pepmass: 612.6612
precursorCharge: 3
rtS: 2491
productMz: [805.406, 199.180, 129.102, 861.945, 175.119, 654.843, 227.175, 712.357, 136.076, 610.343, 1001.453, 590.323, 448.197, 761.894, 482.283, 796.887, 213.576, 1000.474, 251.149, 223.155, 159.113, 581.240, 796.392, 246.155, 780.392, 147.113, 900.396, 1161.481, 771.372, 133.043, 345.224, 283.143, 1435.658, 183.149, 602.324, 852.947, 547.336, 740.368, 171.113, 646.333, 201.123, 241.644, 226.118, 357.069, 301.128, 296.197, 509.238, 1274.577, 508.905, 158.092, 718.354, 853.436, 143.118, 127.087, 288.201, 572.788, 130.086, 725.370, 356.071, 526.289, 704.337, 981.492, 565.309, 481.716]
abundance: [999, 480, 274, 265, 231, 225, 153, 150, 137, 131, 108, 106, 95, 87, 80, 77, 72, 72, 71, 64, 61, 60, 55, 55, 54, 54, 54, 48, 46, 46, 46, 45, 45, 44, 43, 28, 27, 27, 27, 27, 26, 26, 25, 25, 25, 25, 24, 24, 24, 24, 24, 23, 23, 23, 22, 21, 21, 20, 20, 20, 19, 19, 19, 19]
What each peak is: int. GL-CO 143.118; y1-NH3 158.092; int. GL 171.113; y1 175.119; a2 199.180; int. LS 201.123; b2 227.175; y2 288.201; b3-H2O 296.197; y9++ 526.289; y10++ 590.323; y5 610.343; y11-NH3++ 646.333; y11++ 654.843; y12++ 712.357; y6 725.370; y13++ 761.894; y14-H2O++ 796.392; y14-NH3++ 796.887; y14++ 805.406; y15-H2O++ 852.947; y15-NH3++ 853.436; y15++ 861.945
Proposed peptide: ILSVDEQGLRDNHALR
Estimated probability: 0.99
Mods: none
Intensity explained: 61%
Cleavages seen: 11 of 15
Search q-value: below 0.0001

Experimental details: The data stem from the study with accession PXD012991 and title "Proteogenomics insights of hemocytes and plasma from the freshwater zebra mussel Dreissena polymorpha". The sample was sourced from Dreissena polymorpha. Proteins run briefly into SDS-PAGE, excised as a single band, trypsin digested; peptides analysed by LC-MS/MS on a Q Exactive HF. Proteolysis: trypsin.